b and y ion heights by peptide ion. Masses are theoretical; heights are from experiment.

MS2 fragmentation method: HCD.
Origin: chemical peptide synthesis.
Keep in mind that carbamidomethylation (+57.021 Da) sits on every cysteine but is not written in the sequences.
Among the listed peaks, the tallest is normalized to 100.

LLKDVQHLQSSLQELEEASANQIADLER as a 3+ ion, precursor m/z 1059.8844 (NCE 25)
175.119 29 (y1)
227.175 15 (b2)
304.162 10 (y2)
417.246 29 (y3)
532.273 28 (y4)
603.310 61 (y5)
681.891 11 (b12++)
716.394 39 (y6)
745.920 22 (b13++)
810.441 58 (b14++)
844.452 23 (y7)
866.983 54 (b15++)
931.505 38 (b16++)
958.495 79 (y8)
996.026 31 (b17++)
1029.532 60 (y9)
1031.544 65 (b18++)
1052.014 21 (y19++)
1075.060 36 (b19++)
1116.564 100 (y10)
1167.600 13 (b21++)
1187.601 54 (y11)
1231.630 11 (b22++)
1316.644 46 (y12)
1445.687 35 (y13)

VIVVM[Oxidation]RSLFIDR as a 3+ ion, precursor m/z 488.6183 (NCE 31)
175.119 21 (y1)
213.160 27 (b2)
290.146 1 (y2)
312.228 1 (b3)
403.230 4 (y3)
453.761 2 (y7++)
527.279 8 (y8++)
550.298 6 (y4)
576.813 27 (y9++)
626.348 100 (y10++)
663.382 2 (y5)
682.890 18 (y11++)
750.414 3 (y6)

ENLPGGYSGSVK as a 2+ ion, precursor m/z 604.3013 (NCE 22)
147.113 1 (y1)
244.093 35 (b2)
246.181 1 (y2)
333.213 1 (y3)
357.177 22 (b3)
390.235 1 (y4)
426.217 57 (y9++)
454.230 1 (b4)
477.267 3 (y5)
482.759 13 (y10++)
640.330 2 (y6)
697.352 3 (y7)
731.336 1 (b7)
754.373 10 (y8)
851.426 100 (y9)
964.510 5 (y10)

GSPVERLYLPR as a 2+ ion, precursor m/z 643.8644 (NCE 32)
145.061 12 (b2)
175.119 67 (y1)
242.114 16 (b3)
272.172 65 (y2)
341.182 5 (b4)
385.256 25 (y3)
409.256 100 (y6++)
451.740 4 (b8++)
470.225 6 (b5)
473.777 5 (y7++)
548.319 37 (y4)
571.838 57 (y9++)
615.354 9 (y10++)
626.326 41 (b6)
661.403 57 (y5)
739.410 13 (b7)
902.473 31 (b8)
1015.557 81 (b9)
1112.610 19 (b10)

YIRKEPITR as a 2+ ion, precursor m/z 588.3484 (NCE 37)
175.119 83 (y1)
276.167 10 (y2)
277.155 12 (b2)
372.224 8 (y6++)
394.227 23 (b6++)
433.256 27 (b3)
450.275 18 (y7++)
450.769 13 (b7++)
486.303 100 (y4)
506.817 14 (y8++)
561.351 17 (b4)
615.346 31 (y5)
690.393 48 (b5)
743.441 72 (y6)
900.530 17 (b7)
1001.578 14 (b8)

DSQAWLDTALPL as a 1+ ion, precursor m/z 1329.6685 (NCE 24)
229.155 9 (y2)
402.162 14 (b4)
588.241 21 (b5)
701.325 23 (b6)
816.352 14 (b7)
917.400 24 (b8)
988.437 94 (b9)
1101.521 100 (b10)

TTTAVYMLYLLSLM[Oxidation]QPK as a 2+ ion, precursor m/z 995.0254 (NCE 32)
147.113 7 (y1)
203.103 14 (b2)
244.166 53 (y2)
304.150 5 (b3)
372.224 17 (y3)
375.187 46 (b4)
474.256 22 (b5)
519.260 39 (y4)
632.344 34 (y5)
637.319 7 (b6)
719.376 100 (y6)
832.460 68 (y7)
945.544 66 (y8)
1108.607 79 (y9)
1221.691 47 (y10)
1352.732 41 (y11)
1515.795 52 (y12)

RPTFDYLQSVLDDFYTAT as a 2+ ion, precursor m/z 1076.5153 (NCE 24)
120.066 4 (y1)
191.103 14 (y2)
254.161 14 (b2)
292.150 29 (y3)
355.209 4 (b3)
455.214 29 (y4)
502.277 6 (b4)
554.775 13 (b9++)
602.282 6 (y5)
604.309 21 (b10++)
617.304 22 (b5)
660.851 24 (b11++)
717.309 2 (y6)
718.364 16 (b12++)
775.878 100 (b13++)
780.367 18 (b6)
832.336 3 (y7)
849.412 56 (b14++)
893.452 33 (b7)
930.944 28 (b15++)
945.420 10 (y8)
981.468 37 (b16++)
1016.986 17 (b17++)
1021.510 50 (b8)
1044.488 3 (y9)
1108.542 19 (b9)
1131.520 2 (y10)
1207.611 66 (b10)
1259.579 3 (y11)
1320.695 39 (b11)
1372.663 1 (y12)
1435.722 20 (b12)
1550.749 33 (b13)
1697.817 38 (b14)
1860.880 21 (b15)
1961.928 2 (b16)

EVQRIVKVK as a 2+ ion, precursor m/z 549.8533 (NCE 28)
147.113 58 (y1)
246.181 49 (y2)
374.276 15 (y3)
476.801 100 (b8++)
485.332 12 (y8++)
626.362 9 (b5)
725.430 43 (b6)
853.525 96 (b7)
870.588 9 (y7)
952.594 83 (b8)

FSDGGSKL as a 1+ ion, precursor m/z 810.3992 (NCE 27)
260.197 58 (y2)
347.229 37 (y3)
404.250 31 (y4)
461.272 100 (y5)
551.210 43 (b6)
576.299 47 (y6)
663.331 33 (y7)
679.305 79 (b7)